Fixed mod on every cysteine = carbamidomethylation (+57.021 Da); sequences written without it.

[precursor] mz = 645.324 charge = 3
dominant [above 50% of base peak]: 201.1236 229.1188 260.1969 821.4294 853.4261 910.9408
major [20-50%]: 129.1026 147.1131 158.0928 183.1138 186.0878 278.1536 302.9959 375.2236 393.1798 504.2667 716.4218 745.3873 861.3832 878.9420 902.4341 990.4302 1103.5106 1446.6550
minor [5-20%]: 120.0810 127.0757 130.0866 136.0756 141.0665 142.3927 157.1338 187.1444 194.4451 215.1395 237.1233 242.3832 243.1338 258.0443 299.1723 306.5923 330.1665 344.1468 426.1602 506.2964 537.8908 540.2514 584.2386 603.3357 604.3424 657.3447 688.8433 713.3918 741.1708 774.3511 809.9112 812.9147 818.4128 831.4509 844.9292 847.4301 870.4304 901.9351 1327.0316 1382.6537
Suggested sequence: LDSELRNM[+15.9949]QDLVEDLK (high)
Modifications: oxidation on M8
Elemental formula: C80H136N22O31S
Theoretical neutral mass: 1932.9463 Da
Share of listed intensity explained: 60%
Marked peaks: 129.1026 y1-18 | 130.0866 y1-17 | 147.1131 y1 | 201.1236 a2 | 215.1395 internal EL-28 | 229.1188 b2 | 243.1338 internal EL | 260.1969 y2 | 330.1665 internal SEL | 344.1468 internal VED | 375.2236 y3 | 504.2667 y4 | 603.3357 y5 | 688.8433 y11^2 | 713.3918 y12-64^2 | 716.4218 y6 | 745.3873 y12^2 | 809.9112 y13^2 | 821.4294 y14-64^2 | 831.4509 y7 | 853.4261 y14^2 | 878.9420 y15-64^2 | 901.9351 y15-18^2 | 902.4341 y15-17^2 | 910.9408 y15^2 | 1103.5106 b9

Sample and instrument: Sample origin: Homo sapiens. Enzyme: trypsin. Fragmented by HCD.